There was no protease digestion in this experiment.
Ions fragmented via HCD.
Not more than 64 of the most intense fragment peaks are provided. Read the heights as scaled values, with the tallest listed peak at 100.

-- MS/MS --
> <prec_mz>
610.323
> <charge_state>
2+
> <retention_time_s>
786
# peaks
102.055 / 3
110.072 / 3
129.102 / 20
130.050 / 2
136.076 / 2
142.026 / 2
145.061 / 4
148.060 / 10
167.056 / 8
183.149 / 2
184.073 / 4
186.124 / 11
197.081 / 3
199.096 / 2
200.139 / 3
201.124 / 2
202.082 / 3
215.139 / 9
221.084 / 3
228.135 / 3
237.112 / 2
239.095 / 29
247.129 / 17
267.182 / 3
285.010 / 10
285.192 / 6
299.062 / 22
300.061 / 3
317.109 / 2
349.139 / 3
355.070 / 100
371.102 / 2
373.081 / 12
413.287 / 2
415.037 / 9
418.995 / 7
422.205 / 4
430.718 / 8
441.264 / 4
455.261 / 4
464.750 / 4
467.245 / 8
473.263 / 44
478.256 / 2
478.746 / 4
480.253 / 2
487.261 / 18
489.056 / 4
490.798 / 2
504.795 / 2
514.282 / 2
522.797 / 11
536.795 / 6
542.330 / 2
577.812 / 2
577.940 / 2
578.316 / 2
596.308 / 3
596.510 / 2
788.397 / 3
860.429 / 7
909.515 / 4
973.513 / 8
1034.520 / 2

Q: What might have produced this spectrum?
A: GKVKEGM(ox)NIVE
Conf.: 0.99

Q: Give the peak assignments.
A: {"102.06": "E immonium", "130.05": "y(1)-18", "148.06": "y(1)", "186.12": "b(2)", "247.13": "y(2)", "267.18": "b(3)-18", "285.19": "b(3)", "413.29": "b(4)", "422.21": "b(8)-17^2", "430.72": "b(8)^2", "478.26": "b(9)-18^2", "478.75": "b(9)-17^2", "487.26": "b(9)^2", "536.80": "b(10)^2", "542.33": "b(5)", "860.43": "b(8)", "909.52": "b(9)-64", "973.51": "b(9)", "1034.52": "y(9)"}

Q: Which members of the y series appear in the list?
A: y1, y2 and y9.

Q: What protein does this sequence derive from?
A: Peptidyl-prolyl cis-trans isomerase A (Ppia, P17742), residues 130 to 140.

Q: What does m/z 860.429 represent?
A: m/z 860.429 is b(8): the first 8 residues (GKVKEGMN), charge 1+.

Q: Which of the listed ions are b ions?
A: b2, b3, b4, b5, b8, b9 and b10.